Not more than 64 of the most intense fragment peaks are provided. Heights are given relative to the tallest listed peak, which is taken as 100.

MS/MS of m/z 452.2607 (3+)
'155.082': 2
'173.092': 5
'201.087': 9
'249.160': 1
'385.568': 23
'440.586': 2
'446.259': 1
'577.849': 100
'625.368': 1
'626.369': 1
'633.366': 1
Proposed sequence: AEVARLLLEAQAA
Probability: 60%
Runners-up: other [40%]
Precursor neutral mass: 1353.760 Da
Fragment annotation: 577.85 y11++ | 385.57 y11+++ | 201.09 b2 | 633.37 b12++ | 173.09 a2 | 446.26 precursor-H2O+++

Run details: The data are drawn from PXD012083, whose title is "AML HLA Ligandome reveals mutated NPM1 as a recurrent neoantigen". Organism: Homo sapiens. Sample details: material: peripheral blood mononuclear cells; clinical group: acute myeloid leukemia; extract: HLA-bound peptides (immunoprecipitation). No digest: the peptides were measured without adding a protease. Fragmentation | CID.